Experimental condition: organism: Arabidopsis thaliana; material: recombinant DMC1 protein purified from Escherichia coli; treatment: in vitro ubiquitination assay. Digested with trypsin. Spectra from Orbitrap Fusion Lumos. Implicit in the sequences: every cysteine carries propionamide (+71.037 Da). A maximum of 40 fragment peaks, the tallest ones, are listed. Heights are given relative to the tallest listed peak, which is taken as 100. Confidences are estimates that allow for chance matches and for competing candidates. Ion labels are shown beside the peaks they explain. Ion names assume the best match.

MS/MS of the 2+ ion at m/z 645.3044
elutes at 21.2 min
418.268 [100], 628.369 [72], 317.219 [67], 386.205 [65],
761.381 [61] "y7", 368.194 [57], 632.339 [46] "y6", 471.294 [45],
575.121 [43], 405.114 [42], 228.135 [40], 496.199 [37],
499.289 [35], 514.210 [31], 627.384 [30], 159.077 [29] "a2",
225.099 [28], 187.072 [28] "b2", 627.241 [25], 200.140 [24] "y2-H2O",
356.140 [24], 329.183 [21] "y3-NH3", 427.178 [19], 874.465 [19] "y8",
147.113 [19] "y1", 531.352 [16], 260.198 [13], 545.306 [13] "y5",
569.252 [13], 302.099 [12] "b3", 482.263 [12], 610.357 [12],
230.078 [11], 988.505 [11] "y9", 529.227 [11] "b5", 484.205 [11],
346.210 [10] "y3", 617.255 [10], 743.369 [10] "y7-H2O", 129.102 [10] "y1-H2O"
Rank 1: DADNLESAQQAK (0.99)
Mods: none; Formula: C51H84N16O23; Monoisotopic mass: 1288.5895 Da; Precursor mass error: +3.7 ppm; Backbone bonds with an ion: 8 of 11; Residues the ladder does not order: D1-A2, A8-Q9, Q10-A11